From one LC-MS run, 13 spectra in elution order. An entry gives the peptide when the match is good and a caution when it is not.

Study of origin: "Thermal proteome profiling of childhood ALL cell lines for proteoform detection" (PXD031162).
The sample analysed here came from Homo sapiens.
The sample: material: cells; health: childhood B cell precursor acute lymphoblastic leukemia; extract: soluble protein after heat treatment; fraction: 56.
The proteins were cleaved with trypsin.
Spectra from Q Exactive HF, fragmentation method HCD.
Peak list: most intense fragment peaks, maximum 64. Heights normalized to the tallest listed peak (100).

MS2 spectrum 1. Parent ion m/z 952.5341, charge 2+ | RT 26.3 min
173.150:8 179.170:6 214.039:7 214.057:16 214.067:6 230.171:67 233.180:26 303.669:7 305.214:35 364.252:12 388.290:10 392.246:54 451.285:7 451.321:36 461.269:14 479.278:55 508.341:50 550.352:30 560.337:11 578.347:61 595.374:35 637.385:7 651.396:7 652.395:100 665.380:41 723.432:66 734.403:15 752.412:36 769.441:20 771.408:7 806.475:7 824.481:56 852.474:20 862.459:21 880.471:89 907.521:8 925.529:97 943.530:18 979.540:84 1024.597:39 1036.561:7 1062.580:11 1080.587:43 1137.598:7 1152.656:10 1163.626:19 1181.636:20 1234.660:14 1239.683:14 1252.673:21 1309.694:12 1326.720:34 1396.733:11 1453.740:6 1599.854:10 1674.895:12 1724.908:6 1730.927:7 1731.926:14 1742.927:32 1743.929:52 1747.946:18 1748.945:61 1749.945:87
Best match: (tmtpro)-SSVSSQVTTAGSGK(tmtpro), 0.99
Monoisotopic mass: 1903.0508 Da
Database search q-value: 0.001
Taxon: Homo sapiens
Termini: one end was not made by the enzyme
Fragment annotation:
* 451.321 = y(1) +K(tmtpro)
* 508.341 = y(2) +G
* 595.374 = y(3) +S
* 652.395 = y(4) +G
* 723.432 = y(5) +A
* 824.481 = y(6) +T
* 925.529 = y(7) +T
* 1024.597 = y(8) +V
* 1152.656 = y(9) +Q
* 1239.683 = y(10) +S
* 1326.720 = y(11) +S
* 392.246 = b(1) +(tmtpro)-S
* 479.278 = b(2) +S
* 578.347 = b(3) +V
* 665.380 = b(4) +S
* 752.412 = b(5) +S
* 880.471 = b(6) +Q
* 979.540 = b(7) +V
* 1080.587 = b(8) +T
* 1181.636 = b(9) +T
* 1252.673 = b(10) +A
* 1309.694 = b(11) +G
* 1396.733 = b(12) +S
* 1453.740 = b(13) +G
* 806.475 = y(6)-H2O
* 907.521 = y(7)-H2O
* 461.269 = b(2)-H2O
* 560.337 = b(3)-H2O
* 734.403 = b(5)-H2O
* 862.459 = b(6)-H2O
* 1062.580 = b(8)-H2O
* 1163.626 = b(9)-H2O
* 1234.660 = b(10)-H2O
* 364.252 = a(1)
* 451.285 = a(2)
* 550.352 = a(3)
* 637.385 = a(4)
* 852.474 = a(6)
* 943.530 = precursor-H2O++
* 305.214 = whole tag

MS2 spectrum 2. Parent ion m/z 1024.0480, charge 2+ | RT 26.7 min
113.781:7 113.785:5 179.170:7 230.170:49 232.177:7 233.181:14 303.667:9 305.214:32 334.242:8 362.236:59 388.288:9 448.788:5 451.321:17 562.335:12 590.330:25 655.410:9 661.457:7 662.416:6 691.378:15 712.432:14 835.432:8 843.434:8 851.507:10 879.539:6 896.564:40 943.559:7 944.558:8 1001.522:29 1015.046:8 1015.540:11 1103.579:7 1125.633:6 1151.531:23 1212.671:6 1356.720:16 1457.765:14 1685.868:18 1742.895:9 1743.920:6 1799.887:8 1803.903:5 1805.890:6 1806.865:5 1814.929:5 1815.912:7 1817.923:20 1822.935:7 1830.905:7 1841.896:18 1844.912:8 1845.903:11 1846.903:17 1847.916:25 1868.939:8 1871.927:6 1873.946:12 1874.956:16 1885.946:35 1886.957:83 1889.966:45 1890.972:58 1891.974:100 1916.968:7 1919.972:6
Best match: none found

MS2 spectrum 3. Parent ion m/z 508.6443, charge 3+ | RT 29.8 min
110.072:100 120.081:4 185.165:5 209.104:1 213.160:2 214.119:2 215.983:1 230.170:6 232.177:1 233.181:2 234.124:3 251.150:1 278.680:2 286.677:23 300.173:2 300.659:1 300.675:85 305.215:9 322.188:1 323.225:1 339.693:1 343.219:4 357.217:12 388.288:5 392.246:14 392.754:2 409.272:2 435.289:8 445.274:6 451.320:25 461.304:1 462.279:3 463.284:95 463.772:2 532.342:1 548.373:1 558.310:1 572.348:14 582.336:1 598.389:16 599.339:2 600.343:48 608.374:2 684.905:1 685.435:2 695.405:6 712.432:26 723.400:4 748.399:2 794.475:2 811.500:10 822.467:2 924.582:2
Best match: (tmtpro)-SAHLVNFK(tmtpro), 0.99
Monoisotopic mass: 1522.9117 Da
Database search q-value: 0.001
Taxon: Homo sapiens
Termini: one end was not made by the enzyme
Fragment annotation:
* 451.320 = y(1) +K(tmtpro)
* 598.389 = y(2) +F
* 712.432 = y(3) +N
* 811.500 = y(4) +V
* 924.582 = y(5) +L
* 392.246 = b(1) +(tmtpro)-S
* 463.284 = b(2) +A
* 600.343 = b(3) +H
* 300.675 = b(3)++
* 357.217 = b(4)++ +L
* 463.772 = b(6)++ +VN
* 445.274 = b(2)-H2O
* 582.336 = b(3)-H2O
* 435.289 = a(2)
* 572.348 = a(3)
* 185.165 = internal LV-CO
* 209.104 = internal AH
* 213.160 = internal LV
* 214.119 = internal VN
* 251.150 = internal HL
* 322.188 = internal AHL
* 110.072 = immonium H
* 120.081 = immonium F
* 305.215 = whole tag

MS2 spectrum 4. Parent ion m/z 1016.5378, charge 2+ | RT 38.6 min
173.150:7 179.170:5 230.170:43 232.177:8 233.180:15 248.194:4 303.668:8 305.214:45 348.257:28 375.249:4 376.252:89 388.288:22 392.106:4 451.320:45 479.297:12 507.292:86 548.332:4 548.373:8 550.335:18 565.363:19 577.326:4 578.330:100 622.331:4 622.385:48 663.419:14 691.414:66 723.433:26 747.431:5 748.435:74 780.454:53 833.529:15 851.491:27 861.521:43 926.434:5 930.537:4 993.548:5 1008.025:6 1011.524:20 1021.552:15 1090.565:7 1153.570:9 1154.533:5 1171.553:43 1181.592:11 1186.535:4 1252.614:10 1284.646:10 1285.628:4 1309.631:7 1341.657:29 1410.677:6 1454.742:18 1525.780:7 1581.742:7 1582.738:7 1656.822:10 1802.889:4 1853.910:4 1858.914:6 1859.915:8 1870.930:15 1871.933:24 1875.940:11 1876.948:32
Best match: (tmtpro)-AMALGIC(cam)C(cam)AGTGNK(tmtpro), 0.99
Monoisotopic mass: 2031.0561 Da
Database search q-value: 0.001
Taxon: Homo sapiens
Termini: one end was not made by the enzyme
Fragment annotation:
* 451.320 = y(1) +K(tmtpro)
* 565.363 = y(2) +N
* 622.385 = y(3) +G
* 723.433 = y(4) +T
* 780.454 = y(5) +G
* 851.491 = y(6) +A
* 1011.524 = y(7) +C(cam)
* 1171.553 = y(8) +C(cam)
* 1284.646 = y(9) +I
* 1341.657 = y(10) +G
* 1454.742 = y(11) +L
* 1525.780 = y(12) +A
* 1656.822 = y(13) +M
* 376.252 = b(1) +(tmtpro)-A
* 507.292 = b(2) +M
* 578.330 = b(3) +A
* 691.414 = b(4) +L
* 748.435 = b(5) +G
* 861.521 = b(6) +I
* 1021.552 = b(7) +C(cam)
* 1252.614 = b(9) +C(cam)A
* 1309.631 = b(10) +G
* 1410.677 = b(11) +T
* 1581.742 = b(13) +GN
* 548.332 = y(2)-NH3
* 1154.533 = y(8)-NH3
* 348.257 = a(1)
* 479.297 = a(2)
* 550.335 = a(3)
* 663.419 = a(4)
* 833.529 = a(6)
* 1008.025 = precursor-NH3++
* 392.106 = internal C(cam)C(cam)A
* 305.214 = whole tag
* 1582.738 = b(13) 13C

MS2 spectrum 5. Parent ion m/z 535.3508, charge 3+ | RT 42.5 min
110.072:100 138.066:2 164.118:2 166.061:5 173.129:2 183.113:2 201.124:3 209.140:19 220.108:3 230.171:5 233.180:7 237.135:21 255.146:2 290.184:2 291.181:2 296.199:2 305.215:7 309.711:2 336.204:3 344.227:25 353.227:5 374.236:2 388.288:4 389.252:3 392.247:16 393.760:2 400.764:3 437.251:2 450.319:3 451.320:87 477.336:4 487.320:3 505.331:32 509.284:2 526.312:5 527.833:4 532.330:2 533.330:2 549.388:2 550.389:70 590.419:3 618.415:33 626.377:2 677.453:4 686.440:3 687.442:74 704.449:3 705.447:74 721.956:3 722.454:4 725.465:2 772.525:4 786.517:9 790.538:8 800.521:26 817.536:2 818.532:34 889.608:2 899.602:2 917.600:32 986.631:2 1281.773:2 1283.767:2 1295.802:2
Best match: (tmtpro)-SILSIVHVK(tmtpro), 0.99
Monoisotopic mass: 1603.0318 Da
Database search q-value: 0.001
Taxon: Homo sapiens
Termini: one end was not made by the enzyme
Fragment annotation:
* 451.320 = y(1) +K(tmtpro)
* 550.389 = y(2) +V
* 687.442 = y(3) +H
* 344.227 = y(3)++
* 786.517 = y(4) +V
* 393.760 = y(4)++
* 899.602 = y(5) +I
* 986.631 = y(6) +S
* 392.247 = b(1) +(tmtpro)-S
* 505.331 = b(2) +I
* 618.415 = b(3) +L
* 705.447 = b(4) +S
* 818.532 = b(5) +I
* 917.600 = b(6) +V
* 527.833 = b(7)++ +H
* 487.320 = b(2)-H2O
* 800.521 = b(5)-H2O
* 477.336 = a(2)
* 590.419 = a(3)
* 677.453 = a(4)
* 790.538 = a(5)
* 889.608 = a(6)
* 173.129 = internal LS-CO
* 183.113 = internal LS-H2O
* 201.124 = internal LS
* 209.140 = internal VH-CO
* 237.135 = internal VH
* 336.204 = internal VHV
* 437.251 = internal SIVH
* 110.072 = immonium H
* 305.215 = whole tag

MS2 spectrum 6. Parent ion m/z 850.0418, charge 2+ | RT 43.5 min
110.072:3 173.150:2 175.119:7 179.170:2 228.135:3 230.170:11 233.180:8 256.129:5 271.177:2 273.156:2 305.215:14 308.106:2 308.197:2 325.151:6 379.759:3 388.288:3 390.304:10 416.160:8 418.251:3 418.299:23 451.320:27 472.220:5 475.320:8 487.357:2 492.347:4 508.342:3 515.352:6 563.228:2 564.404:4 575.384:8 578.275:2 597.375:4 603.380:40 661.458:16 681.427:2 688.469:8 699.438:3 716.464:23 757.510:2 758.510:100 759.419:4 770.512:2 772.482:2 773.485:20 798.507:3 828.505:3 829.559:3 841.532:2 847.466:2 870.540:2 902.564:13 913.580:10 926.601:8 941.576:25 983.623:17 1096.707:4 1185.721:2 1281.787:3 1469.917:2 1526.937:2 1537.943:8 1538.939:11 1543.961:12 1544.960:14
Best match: (tmtpro)-LGQIGPAPPLK(tmtpro), 0.99
Monoisotopic mass: 1698.0689 Da
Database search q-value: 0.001
Taxon: Homo sapiens
Termini: one end was not made by the enzyme
Fragment annotation:
* 451.320 = y(1) +K(tmtpro)
* 564.404 = y(2) +L
* 661.458 = y(3) +P
* 758.510 = y(4) +P
* 926.601 = y(6) +PA
* 983.623 = y(7) +G
* 1096.707 = y(8) +I
* 1281.787 = y(10) +GQ
* 418.299 = b(1) +(tmtpro)-L
* 475.320 = b(2) +G
* 603.380 = b(3) +Q
* 716.464 = b(4) +I
* 773.485 = b(5) +G
* 870.540 = b(6) +P
* 941.576 = b(7) +A
* 699.438 = b(4)-NH3
* 390.304 = a(1)
* 575.384 = a(3)
* 688.469 = a(4)
* 913.580 = a(7)
* 841.532 = precursor-NH3++
* 308.197 = internal PPL
* 305.215 = whole tag

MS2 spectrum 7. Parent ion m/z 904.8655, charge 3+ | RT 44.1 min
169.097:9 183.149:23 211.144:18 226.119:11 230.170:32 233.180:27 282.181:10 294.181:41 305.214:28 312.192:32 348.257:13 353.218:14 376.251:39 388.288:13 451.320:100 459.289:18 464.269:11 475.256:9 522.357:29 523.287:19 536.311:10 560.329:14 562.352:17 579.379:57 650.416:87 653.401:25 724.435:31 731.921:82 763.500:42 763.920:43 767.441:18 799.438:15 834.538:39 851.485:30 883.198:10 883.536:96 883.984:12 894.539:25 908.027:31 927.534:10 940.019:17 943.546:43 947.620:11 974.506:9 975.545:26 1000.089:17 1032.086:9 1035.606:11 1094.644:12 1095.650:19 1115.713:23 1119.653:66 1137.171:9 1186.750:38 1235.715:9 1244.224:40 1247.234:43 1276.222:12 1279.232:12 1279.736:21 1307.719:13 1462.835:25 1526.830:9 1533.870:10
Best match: (tmtpro)-AM(ox)PNTRPPIIDAPALALAQK(tmtpro), 0.99
Monoisotopic mass: 2711.5653 Da
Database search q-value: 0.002
Taxon: Homo sapiens
Termini: one end was not made by the enzyme
Fragment annotation:
* 451.320 = y(1) +K(tmtpro)
* 579.379 = y(2) +Q
* 650.416 = y(3) +A
* 763.500 = y(4) +L
* 834.538 = y(5) +A
* 947.620 = y(6) +L
* 1115.713 = y(8) +PA
* 1186.750 = y(9) +A
* 1095.650 = y(18)++
* 376.251 = b(1) +(tmtpro)-A
* 523.287 = b(2) +M(ox)
* 1526.830 = b(11)
* 763.920 = b(11)++
* 799.438 = b(12)++ +A
* 940.019 = b(15)++ +PAL
* 975.545 = b(16)++ +A
* 1032.086 = b(17)++ +L
* 562.352 = y(2)-NH3
* 459.289 = b(2)-CH4SO
* 927.534 = b(6)-CH4SO
* 974.506 = b(6)-NH3
* 1462.835 = b(11)-CH4SO
* 1533.870 = b(12)-CH4SO
* 348.257 = a(1)
* 883.536 = precursor-CH4SO+++
* 282.181 = internal PAL
* 353.218 = internal APAL
* 536.311 = internal PPIID
* 305.214 = whole tag

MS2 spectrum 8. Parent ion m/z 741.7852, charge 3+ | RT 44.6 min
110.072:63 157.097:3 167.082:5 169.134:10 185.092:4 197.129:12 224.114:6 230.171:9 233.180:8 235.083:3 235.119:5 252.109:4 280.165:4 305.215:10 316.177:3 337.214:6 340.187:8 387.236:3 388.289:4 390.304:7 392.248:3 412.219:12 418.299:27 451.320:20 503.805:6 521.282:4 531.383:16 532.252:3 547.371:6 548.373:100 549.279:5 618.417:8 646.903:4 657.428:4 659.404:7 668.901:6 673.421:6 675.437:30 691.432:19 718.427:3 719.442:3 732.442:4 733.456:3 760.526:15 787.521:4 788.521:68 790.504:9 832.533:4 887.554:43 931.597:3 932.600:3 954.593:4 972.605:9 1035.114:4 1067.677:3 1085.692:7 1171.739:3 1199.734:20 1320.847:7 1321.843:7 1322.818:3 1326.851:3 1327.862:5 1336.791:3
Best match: (tmtpro)-LISGLPSLNHPVE(me)PK(tmtpro), 0.90
Monoisotopic mass: 2222.3284 Da
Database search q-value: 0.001
Taxon: Homo sapiens
Fragment annotation:
* 451.320 = y(1) +K(tmtpro)
* 548.373 = y(2) +P
* 691.432 = y(3) +E(me)
* 790.504 = y(4) +V
* 887.554 = y(5) +P
* 418.299 = b(1) +(tmtpro)-L
* 531.383 = b(2) +I
* 618.417 = b(3) +S
* 675.437 = b(4) +G
* 788.521 = b(5) +L
* 972.605 = b(7) +PS
* 1085.692 = b(8) +L
* 1199.734 = b(9) +N
* 1336.791 = b(10) +H
* 668.901 = b(10)++
* 673.421 = y(3)-H2O
* 337.214 = y(3)-H2O++
* 387.236 = y(4)-NH3++
* 503.805 = y(6)-H2O++
* 657.428 = b(4)-H2O
* 954.593 = b(7)-H2O
* 1067.677 = b(8)-H2O
* 390.304 = a(1)
* 760.526 = a(5)
* 1171.739 = a(9)
* 157.097 = internal PS-CO
* 167.082 = internal PS-H2O
* 169.134 = internal PV-CO
* 185.092 = internal PS
* 197.129 = internal PV
* 224.114 = internal NH-CO
* 235.119 = internal HP
* 252.109 = internal NH
* 340.187 = internal PVE(me)
* 412.219 = internal PSLN
* 549.279 = internal PSLNH
* 110.072 = immonium H
* 305.215 = whole tag

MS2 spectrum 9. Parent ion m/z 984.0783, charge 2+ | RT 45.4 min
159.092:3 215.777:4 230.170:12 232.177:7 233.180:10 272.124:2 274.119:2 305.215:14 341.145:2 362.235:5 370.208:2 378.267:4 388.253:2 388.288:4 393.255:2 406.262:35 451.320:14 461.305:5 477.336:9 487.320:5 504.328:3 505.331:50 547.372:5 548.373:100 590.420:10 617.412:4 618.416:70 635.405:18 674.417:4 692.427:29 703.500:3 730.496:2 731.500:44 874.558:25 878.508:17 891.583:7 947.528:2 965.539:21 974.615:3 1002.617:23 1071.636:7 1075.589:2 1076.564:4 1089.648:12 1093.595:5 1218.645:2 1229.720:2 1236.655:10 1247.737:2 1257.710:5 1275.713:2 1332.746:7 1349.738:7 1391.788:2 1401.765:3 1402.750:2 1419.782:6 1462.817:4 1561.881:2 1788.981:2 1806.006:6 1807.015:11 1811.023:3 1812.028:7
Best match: (tmtpro)-TVIIE(me)QSWGSPK(tmtpro), 0.90
Monoisotopic mass: 1966.1385 Da
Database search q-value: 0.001
Taxon: Homo sapiens
Fragment annotation:
* 451.320 = y(1) +K(tmtpro)
* 548.373 = y(2) +P
* 635.405 = y(3) +S
* 692.427 = y(4) +G
* 878.508 = y(5) +W
* 965.539 = y(6) +S
* 1093.595 = y(7) +Q
* 1236.655 = y(8) +E(me)
* 1349.738 = y(9) +I
* 1462.817 = y(10) +I
* 1561.881 = y(11) +V
* 406.262 = b(1) +(tmtpro)-T
* 505.331 = b(2) +V
* 618.416 = b(3) +I
* 731.500 = b(4) +I
* 874.558 = b(5) +E(me)
* 1002.617 = b(6) +Q
* 1089.648 = b(7) +S
* 1332.746 = b(9) +WG
* 1419.782 = b(10) +S
* 674.417 = y(4)-H2O
* 947.528 = y(6)-H2O
* 1075.589 = y(7)-H2O
* 1076.564 = y(7)-NH3
* 1218.645 = y(8)-H2O
* 487.320 = b(2)-H2O
* 1071.636 = b(7)-H2O
* 1257.710 = b(8)-H2O
* 1401.765 = b(10)-H2O
* 1402.750 = b(10)-NH3
* 378.267 = a(1)
* 477.336 = a(2)
* 590.420 = a(3)
* 703.500 = a(4)
* 974.615 = a(6)
* 1391.788 = a(10)
* 272.124 = internal E(me)Q
* 274.119 = internal SW
* 159.092 = immonium W
* 305.215 = whole tag

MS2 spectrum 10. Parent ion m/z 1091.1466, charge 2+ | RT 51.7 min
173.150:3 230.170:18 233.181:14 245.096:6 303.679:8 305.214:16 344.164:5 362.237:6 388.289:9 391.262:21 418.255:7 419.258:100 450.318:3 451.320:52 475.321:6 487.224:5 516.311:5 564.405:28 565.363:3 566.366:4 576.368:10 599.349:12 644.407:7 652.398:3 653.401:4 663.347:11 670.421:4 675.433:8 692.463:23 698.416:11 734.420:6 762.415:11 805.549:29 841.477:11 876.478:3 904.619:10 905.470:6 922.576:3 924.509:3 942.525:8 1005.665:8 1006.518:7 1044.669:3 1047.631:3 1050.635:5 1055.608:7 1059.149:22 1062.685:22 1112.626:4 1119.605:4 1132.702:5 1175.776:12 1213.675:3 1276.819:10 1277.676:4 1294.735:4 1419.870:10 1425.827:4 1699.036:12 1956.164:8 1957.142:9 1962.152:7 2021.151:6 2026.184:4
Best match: (tmtpro)-NPM(ox)VE(me)TLGTVLQLK(tmtpro), 0.90
Monoisotopic mass: 2180.2736 Da
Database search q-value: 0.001
Taxon: Homo sapiens
Fragment annotation:
* 451.320 = y(1) +K(tmtpro)
* 564.405 = y(2) +L
* 692.463 = y(3) +Q
* 805.549 = y(4) +L
* 904.619 = y(5) +V
* 1005.665 = y(6) +T
* 1062.685 = y(7) +G
* 1175.776 = y(8) +L
* 1276.819 = y(9) +T
* 1419.870 = y(10) +E(me)
* 419.258 = b(1) +(tmtpro)-N
* 516.311 = b(2) +P
* 663.347 = b(3) +M(ox)
* 762.415 = b(4) +V
* 905.470 = b(5) +E(me)
* 1006.518 = b(6) +T
* 1119.605 = b(7) +L
* 1277.676 = b(9) +GT
* 675.433 = y(3)-NH3
* 1044.669 = y(7)-H2O
* 1699.036 = y(13)-CH4SO
* 599.349 = b(3)-CH4SO
* 698.416 = b(4)-CH4SO
* 841.477 = b(5)-CH4SO
* 942.525 = b(6)-CH4SO
* 1055.608 = b(7)-CH4SO
* 1112.626 = b(8)-CH4SO
* 1213.675 = b(9)-CH4SO
* 1425.827 = b(11)-CH4SO
* 391.262 = a(1)
* 734.420 = a(4)
* 1059.149 = precursor-CH4SO++
* 245.096 = internal PM(ox)
* 344.164 = internal PM(ox)V
* 487.224 = internal PM(ox)VE(me)
* 305.214 = whole tag

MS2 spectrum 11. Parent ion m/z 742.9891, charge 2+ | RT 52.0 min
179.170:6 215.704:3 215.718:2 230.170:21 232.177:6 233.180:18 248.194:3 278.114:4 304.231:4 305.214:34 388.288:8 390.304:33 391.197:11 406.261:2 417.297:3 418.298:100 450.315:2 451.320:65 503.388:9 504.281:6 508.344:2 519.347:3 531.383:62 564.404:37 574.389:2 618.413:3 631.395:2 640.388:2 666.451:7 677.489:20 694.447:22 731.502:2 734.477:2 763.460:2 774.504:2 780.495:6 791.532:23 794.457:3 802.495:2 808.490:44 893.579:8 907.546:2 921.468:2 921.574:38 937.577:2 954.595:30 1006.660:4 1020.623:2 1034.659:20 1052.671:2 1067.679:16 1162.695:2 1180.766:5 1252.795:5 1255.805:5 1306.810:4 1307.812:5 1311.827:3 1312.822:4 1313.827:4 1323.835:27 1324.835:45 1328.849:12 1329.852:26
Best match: (tmtpro)-LIYNLLK(tmtpro), 0.99
Monoisotopic mass: 1483.9623 Da
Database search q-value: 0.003
Taxon: Homo sapiens
Termini: one end was not made by the enzyme
Fragment annotation:
* 451.320 = y(1) +K(tmtpro)
* 564.404 = y(2) +L
* 677.489 = y(3) +L
* 791.532 = y(4) +N
* 954.595 = y(5) +Y
* 1067.679 = y(6) +I
* 418.298 = b(1) +(tmtpro)-L
* 531.383 = b(2) +I
* 694.447 = b(3) +Y
* 808.490 = b(4) +N
* 921.574 = b(5) +L
* 1034.659 = b(6) +L
* 774.504 = y(4)-NH3
* 937.577 = y(5)-NH3
* 390.304 = a(1)
* 503.388 = a(2)
* 666.451 = a(3)
* 780.495 = a(4)
* 893.579 = a(5)
* 1006.660 = a(6)
* 734.477 = precursor-NH3++
* 278.114 = internal YN
* 391.197 = internal IYN
* 504.281 = internal IYNL
* 305.214 = whole tag

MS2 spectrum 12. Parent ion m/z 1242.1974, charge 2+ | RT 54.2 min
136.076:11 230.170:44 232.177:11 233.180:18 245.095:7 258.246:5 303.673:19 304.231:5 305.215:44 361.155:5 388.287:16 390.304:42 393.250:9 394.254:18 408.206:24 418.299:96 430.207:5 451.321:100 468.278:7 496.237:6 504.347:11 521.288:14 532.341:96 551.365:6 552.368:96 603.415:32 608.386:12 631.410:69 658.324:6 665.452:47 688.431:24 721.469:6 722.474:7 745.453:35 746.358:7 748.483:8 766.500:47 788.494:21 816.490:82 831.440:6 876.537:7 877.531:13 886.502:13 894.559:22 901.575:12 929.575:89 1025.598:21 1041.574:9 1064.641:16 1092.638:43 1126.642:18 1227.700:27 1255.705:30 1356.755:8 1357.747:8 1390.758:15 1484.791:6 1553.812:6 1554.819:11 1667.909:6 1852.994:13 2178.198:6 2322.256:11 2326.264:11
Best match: (tmtpro)-LNVGGALYYTTMQTLTK(tmtpro) isolated at M+1, 0.99
Monoisotopic mass: 2481.3798 Da
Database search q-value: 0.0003
Taxon: Homo sapiens
Fragment annotation:
* 451.321 = y(1) +K(tmtpro)
* 552.368 = y(2) +T
* 665.452 = y(3) +L
* 766.500 = y(4) +T
* 894.559 = y(5) +Q
* 1025.598 = y(6) +M
* 1126.642 = y(7) +T
* 1227.700 = y(8) +T
* 1390.758 = y(9) +Y
* 1553.812 = y(10) +Y
* 418.299 = b(1) +(tmtpro)-L
* 532.341 = b(2) +N
* 631.410 = b(3) +V
* 688.431 = b(4) +G
* 745.453 = b(5) +G
* 816.490 = b(6) +A
* 929.575 = b(7) +L
* 1092.638 = b(8) +Y
* 1255.705 = b(9) +Y
* 1356.755 = b(10) +T
* 748.483 = y(4)-H2O
* 877.531 = y(5)-NH3
* 390.304 = a(1)
* 504.347 = a(2)
* 603.415 = a(3)
* 788.494 = a(6)
* 901.575 = a(7)
* 1064.641 = a(8)
* 361.155 = internal TMQ
* 136.076 = immonium Y
* 305.215 = whole tag
* 1357.747 = b(10) 13C
* 1554.819 = y(10) 13C

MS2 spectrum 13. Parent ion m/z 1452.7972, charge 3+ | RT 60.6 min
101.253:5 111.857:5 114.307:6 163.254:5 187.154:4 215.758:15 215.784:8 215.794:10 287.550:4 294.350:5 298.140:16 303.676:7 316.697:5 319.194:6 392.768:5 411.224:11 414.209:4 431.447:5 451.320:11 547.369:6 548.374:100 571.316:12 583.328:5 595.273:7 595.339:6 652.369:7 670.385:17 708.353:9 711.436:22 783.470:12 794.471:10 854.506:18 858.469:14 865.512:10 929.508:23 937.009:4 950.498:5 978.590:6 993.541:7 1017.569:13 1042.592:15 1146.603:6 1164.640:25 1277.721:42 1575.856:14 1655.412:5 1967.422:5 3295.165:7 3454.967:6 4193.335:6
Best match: (tmtpro)-EHVLAYFLPEAPAELLQIFDEAALEVVLAM(ox)YPK(tmtpro) isolated at M+2, 0.90
Monoisotopic mass: 4353.3508 Da
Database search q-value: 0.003
Taxon: Homo sapiens
Fragment annotation:
* 451.320 = y(1) +K(tmtpro)
* 548.374 = y(2) +P
* 711.436 = y(3) +Y
* 858.469 = y(4) +M(ox)
* 929.508 = y(5) +A
* 1042.592 = y(6) +L
* 571.316 = b(2) +(tmtpro)-EH
* 670.385 = b(3) +V
* 783.470 = b(4) +L
* 854.506 = b(5) +A
* 1017.569 = b(6) +Y
* 1164.640 = b(7) +F
* 1277.721 = b(8) +L
* 794.471 = y(4)-CH4SO
* 865.512 = y(5)-CH4SO
* 978.590 = y(6)-CH4SO
* 652.369 = b(3)-H2O
* 298.140 = internal PEA
* 411.224 = internal LPEA
* 595.273 = internal PEAPAE